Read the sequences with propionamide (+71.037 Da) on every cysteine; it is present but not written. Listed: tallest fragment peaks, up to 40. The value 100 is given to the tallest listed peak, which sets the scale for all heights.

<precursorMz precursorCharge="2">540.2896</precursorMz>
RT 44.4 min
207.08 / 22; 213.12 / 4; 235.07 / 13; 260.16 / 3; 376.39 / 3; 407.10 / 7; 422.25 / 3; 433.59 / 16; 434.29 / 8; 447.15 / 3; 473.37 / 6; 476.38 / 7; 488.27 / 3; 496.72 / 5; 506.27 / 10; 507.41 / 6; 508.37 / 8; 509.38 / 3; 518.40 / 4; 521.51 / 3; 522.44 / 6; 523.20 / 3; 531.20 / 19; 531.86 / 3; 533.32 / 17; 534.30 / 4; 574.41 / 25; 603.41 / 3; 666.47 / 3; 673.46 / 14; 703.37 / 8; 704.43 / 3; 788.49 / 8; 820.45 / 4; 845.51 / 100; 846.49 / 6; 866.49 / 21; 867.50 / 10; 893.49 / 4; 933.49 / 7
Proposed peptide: SFGDVTNVIK [99%]
Modified residues: none | Mass error: -1.1 ppm | Intensity explained: 63% | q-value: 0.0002 | Observed mass: 1078.565 Da | Residues whose order the peaks leave open: S1-F2, N7-V8
Explained peaks: 845.51 = y8, 574.41 = y5, 207.08 = a2, 531.20 = p-H2O²⁺, 673.46 = y6, 235.07 = b2, 506.27 = b5, 703.37 = b7-H2O, 788.49 = y7, 407.10 = b4, 933.49 = b9, 846.49 = y8 13C, 473.37 = y4, 820.45 = b8, 260.16 = y2, 488.27 = b5-H2O

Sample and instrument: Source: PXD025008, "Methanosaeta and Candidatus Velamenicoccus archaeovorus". Conditions of this sample: run type: fraction series; organism: Methanosaeta and Candidatus Velamenicoccus archaeovorus (enrichment culture); material: cells; medium: methanogenic medium with limonene as carbon source; extract: 10 000 S pellet (10kS cells); fraction: gel slice 02. The protease used was trypsin. Spectra were recorded on LTQ Orbitrap Velos using CID fragmentation. Low-resolution MS/MS; allow 0.5 m/z on fragment masses.